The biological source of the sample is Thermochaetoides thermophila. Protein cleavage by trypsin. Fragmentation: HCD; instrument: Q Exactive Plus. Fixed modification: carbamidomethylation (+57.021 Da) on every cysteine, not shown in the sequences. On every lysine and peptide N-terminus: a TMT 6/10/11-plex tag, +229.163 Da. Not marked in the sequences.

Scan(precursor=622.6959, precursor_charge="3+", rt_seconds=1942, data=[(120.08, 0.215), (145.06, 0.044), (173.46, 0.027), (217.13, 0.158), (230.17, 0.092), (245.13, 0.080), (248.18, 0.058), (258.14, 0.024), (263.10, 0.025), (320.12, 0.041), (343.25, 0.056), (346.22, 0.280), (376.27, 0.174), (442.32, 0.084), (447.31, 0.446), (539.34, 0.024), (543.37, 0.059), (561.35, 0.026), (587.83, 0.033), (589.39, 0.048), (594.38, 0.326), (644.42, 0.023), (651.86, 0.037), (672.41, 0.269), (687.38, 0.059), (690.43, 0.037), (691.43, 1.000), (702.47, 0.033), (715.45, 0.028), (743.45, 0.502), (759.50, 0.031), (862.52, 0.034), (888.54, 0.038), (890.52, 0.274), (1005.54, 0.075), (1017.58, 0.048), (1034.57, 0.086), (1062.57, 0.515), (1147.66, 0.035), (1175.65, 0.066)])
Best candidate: IVTEAFN(deam)GIPFAK (confidence 95%)
Molecular formula: C83[13C]8H142N16[15N]2O23
Calculated monoisotopic mass: 1865.0704 Da
Mass error: -2.4 ppm
Share of listed intensity explained: 90%
Bonds covered: 12 of 12
Taxon: Chaetomium thermophilum
Neutral mass: 1865.066 Da
Marked peaks: y4 (691.43), b8 (1062.57), b5 (743.45), y2 (447.31), y3 (594.38), y4++ (346.22), b6 (890.52), b4 (672.41), imm F (120.08), y1 (376.27), internal PF-CO (217.13), intact tag (230.17), a8 (1034.57), b2 (442.32), internal PF (245.13), b7 (1005.54), b9 (1175.65), b3 (543.37), b1 (343.25), internal FN(deam)G (320.12), a9 (1147.66), a6 (862.52), a5 (715.45), internal FN(deam) (263.10), a4 (644.42)